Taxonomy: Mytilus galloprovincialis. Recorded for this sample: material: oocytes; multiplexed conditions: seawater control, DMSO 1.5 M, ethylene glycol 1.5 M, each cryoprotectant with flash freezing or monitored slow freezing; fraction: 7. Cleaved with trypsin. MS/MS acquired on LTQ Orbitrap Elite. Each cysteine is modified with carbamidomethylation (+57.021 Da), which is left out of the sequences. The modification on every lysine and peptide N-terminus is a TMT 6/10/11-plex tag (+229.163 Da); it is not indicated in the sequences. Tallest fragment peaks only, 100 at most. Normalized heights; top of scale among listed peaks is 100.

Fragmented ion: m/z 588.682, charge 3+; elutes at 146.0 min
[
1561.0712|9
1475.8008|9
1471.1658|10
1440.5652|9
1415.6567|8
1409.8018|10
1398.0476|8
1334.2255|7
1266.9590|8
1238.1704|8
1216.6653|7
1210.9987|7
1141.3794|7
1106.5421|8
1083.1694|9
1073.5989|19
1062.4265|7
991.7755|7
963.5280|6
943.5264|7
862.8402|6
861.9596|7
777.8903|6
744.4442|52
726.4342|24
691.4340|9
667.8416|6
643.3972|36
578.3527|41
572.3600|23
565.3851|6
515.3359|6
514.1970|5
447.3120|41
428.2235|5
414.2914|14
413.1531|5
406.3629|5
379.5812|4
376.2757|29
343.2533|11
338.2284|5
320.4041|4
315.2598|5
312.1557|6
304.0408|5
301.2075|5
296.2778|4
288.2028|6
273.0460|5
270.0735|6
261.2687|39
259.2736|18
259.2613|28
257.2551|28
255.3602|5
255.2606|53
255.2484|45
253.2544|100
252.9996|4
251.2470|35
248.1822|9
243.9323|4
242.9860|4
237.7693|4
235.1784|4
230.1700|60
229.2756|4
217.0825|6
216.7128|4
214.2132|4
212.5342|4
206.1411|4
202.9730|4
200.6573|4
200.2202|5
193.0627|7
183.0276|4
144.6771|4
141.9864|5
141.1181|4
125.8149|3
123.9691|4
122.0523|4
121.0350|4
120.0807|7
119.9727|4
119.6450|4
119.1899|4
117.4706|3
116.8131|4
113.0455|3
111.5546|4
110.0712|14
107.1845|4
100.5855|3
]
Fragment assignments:
376.2757: y1 +K
447.3120: y2 +A
578.3527: y3 +M
691.4340: y4 +I
301.2075: b1 +A
414.2914: b2 +I
515.3359: b3 +T
572.3600: b4 +G
643.3972: b5 +A
744.4442: b6 +T
1073.5989: b9 +LTD
726.4342: b6-H2O
230.1700: tag ion
ID: AITGATLTDIMAK
Est. probability: 0.99
Modified residues: only the fixed ones | Elemental formula: C72[13C]8H140N16[15N]2O23S | Calculated monoisotopic mass: 1763.0269 Da | Bonds covered: 10 of 12 | Source protein: Large ribosomal subunit protein eL24 (MGAL_10B009541, A0A8B6C757) | Residues: 81-93 | Taxon: Mytilus galloprovincialis | Residues the ladder does not order: L7-D9